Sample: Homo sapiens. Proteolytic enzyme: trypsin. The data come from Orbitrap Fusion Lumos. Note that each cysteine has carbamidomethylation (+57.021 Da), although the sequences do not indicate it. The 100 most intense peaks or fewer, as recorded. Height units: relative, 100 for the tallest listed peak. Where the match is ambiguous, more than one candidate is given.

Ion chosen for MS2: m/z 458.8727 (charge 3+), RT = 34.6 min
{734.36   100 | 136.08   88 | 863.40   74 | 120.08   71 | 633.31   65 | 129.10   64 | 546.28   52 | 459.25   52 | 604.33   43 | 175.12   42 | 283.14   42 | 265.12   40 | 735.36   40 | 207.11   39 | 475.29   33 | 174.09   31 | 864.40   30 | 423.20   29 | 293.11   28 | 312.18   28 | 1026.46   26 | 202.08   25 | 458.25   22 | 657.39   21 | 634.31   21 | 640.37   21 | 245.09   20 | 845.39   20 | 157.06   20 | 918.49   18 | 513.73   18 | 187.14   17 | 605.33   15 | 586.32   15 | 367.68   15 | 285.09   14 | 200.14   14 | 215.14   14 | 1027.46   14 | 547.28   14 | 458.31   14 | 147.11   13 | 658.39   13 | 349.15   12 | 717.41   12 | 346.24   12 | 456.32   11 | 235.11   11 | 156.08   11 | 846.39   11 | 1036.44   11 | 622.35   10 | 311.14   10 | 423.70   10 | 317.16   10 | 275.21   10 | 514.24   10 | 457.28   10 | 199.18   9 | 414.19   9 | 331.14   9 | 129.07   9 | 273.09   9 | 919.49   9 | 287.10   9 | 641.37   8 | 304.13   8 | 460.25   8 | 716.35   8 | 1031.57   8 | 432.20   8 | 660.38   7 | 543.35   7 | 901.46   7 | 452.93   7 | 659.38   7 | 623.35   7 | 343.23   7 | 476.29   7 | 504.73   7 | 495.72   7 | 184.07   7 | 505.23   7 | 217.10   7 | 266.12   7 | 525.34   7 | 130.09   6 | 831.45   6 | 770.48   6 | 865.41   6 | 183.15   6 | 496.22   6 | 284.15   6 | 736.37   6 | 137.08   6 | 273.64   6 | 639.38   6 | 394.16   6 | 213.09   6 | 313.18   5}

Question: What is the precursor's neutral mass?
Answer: 1373.596 Da, found by subtracting 1.00728 from the m/z and multiplying the difference by 3.

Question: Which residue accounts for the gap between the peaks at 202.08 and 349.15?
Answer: The gap equals 147.07 and corresponds to phenylalanine (F), which has a residue mass of 147.07.

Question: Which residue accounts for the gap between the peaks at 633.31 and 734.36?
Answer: The spacing of 101.05 matches threonine (T), whose residue mass is 101.05.

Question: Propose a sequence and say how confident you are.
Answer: NSFYETSSFHR (high, 99%)

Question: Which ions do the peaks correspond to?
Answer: 734.36: y6+, 136.08: immonium Y, 863.40: y7+, 120.08: immonium F, 633.31: y5+, 546.28: y4+, 175.12: y1+, 283.14: internal FY-CO, 265.12: internal YE-CO, 735.36: y6+ M+1, 207.11: internal SF-CO, 174.09: a2+, 864.40: y7+ M+1, 423.20: y7-H2O++, 293.11: internal YE, 312.18: y2+, 1026.46: y8+, 202.08: b2+, 634.31: y5+ M+1, 845.39: y7-H2O+, 513.73: y8++, 367.68: y6++, 1027.46: y8+ M+1, 547.28: y4+ M+1, 349.15: b3+, 235.11: internal SF, 846.39: y7-H2O+ M+1, 311.14: internal FY, 423.70: y7-H2O++ M+1, 317.16: y5++, 514.24: y8++ M+1, 331.14: b3-H2O+, 716.35: y6-H2O+, 432.20: y7++, 504.73: y8-H2O++, 184.07: b2-H2O+, 505.23: y8-H2O++ M+1, 217.10: internal SF-H2O, 266.12: internal YE-CO M+1, 865.41: y7+ M+2, 284.15: internal FY-CO M+1, 736.37: y6+ M+2, 137.08: immonium Y M+1, 273.64: y4++, 394.16: internal YET, 313.18: y2+ M+1

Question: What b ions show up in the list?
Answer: b2 and b3.